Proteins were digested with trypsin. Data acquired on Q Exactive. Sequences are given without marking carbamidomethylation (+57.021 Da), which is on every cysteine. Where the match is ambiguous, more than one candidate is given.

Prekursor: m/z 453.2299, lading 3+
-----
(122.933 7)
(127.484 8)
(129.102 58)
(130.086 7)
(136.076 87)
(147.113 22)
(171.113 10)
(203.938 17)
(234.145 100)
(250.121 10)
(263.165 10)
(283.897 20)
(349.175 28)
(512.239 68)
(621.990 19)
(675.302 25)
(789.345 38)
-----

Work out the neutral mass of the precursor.
1356.668 Da, which is the difference m/z − 1.00728 multiplied by 3.

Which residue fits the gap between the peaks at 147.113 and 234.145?
Peak-to-peak difference 87.032; matches serine (S), residue mass 87.032.

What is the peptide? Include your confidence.
KKNPTNYYDSK
P(correct): 99%

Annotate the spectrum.
129.102 = b2^2+; 130.086 = y1-NH3; 136.076 = immonium Y; 147.113 = y1; 234.145 = y2; 349.175 = y3; 512.239 = y4; 675.302 = y5; 789.345 = y6